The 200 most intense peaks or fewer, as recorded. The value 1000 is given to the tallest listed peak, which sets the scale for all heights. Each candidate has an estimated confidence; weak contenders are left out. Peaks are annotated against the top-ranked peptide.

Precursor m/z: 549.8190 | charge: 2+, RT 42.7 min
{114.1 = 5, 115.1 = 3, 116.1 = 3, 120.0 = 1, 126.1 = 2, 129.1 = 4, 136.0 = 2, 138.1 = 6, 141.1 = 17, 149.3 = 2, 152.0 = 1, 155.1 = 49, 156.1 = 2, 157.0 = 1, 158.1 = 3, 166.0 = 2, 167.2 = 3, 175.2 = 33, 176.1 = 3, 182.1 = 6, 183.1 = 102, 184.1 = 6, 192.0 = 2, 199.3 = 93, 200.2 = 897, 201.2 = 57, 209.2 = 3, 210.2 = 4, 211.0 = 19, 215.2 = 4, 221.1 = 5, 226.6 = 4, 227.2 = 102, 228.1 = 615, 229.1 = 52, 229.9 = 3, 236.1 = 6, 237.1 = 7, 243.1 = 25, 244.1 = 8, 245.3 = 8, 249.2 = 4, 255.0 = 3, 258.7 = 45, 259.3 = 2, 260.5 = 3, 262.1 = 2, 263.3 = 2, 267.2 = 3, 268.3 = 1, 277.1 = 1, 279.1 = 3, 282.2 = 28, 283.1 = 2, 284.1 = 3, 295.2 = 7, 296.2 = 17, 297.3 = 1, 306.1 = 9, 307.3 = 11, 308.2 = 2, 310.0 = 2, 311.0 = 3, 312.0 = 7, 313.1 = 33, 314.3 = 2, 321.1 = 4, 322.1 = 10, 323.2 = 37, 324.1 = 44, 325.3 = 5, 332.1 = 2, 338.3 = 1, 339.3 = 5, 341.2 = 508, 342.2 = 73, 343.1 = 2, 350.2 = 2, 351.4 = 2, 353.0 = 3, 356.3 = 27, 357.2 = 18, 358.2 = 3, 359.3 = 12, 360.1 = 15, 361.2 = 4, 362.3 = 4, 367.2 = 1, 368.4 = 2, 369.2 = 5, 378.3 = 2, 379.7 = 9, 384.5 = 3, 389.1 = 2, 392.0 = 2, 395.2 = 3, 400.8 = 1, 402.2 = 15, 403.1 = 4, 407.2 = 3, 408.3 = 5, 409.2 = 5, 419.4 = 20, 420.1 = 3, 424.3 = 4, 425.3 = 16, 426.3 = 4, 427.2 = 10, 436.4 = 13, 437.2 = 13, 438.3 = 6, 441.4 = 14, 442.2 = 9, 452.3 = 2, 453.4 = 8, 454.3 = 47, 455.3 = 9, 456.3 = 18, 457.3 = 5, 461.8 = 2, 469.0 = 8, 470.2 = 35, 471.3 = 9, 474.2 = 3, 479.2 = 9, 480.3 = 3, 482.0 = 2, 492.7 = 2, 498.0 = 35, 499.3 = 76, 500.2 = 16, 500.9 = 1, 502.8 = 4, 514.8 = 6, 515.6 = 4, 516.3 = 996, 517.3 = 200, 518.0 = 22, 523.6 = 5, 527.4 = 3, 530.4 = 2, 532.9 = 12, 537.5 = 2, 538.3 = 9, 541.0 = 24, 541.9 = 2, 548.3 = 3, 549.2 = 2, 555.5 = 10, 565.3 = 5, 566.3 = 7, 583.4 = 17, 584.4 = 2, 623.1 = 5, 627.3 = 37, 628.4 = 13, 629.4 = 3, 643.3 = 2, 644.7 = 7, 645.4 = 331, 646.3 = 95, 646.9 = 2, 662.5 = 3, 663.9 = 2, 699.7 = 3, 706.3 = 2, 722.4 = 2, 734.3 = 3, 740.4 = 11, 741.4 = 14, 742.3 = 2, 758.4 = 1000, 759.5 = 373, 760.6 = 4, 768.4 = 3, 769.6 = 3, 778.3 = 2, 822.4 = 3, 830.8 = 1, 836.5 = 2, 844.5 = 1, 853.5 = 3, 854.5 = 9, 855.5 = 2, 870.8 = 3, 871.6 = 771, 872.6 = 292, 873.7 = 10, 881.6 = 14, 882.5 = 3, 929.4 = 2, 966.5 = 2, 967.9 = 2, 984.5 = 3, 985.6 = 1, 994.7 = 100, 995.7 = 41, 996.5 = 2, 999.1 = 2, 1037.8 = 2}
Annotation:
mz,ion
175.2,y1
200.2,a2
228.1,b2
258.7,y4^2
313.1,a3
324.1,b3-NH3
341.2,b3
454.3,b4
455.3,b4 isotope
499.3,y4-NH3
500.2,y4-NH3 isotope
516.3,y4
517.3,y4 isotope
541.0,prec-H2O^2
627.3,y5-H2O
628.4,y5-H2O isotope
645.4,y5
646.3,y5 isotope
758.4,y6
759.5,y6 isotope
871.6,y7
872.6,y7 isotope
Hits: {"NLILQ(deam)PPFR": "very strong"}
Modifications: deamidation on Q5; Mass error: +0.1 ppm; Backbone bonds with an ion: 5 of 8; Protein's organism: Ruminiclostridium cellulolyticum; Stretches of unproven order: N1-L2, P6-F8

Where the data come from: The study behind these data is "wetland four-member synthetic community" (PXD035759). Sample details: organism: Ruminiclostridium cellulolyticum + Desulfovibrio vulgaris + Methanospirillum hungatei + Methanosaeta concilii; strain: H10 + Hildenborough + JF-1 + GP6; material: cells (quad-culture cell pellet); medium: modified VM medium with 10 g/L cellulose. Digestion enzyme: trypsin. Acquired on LTQ Orbitrap Elite with HCD. Low-resolution MS/MS; allow 0.5 m/z on fragment masses.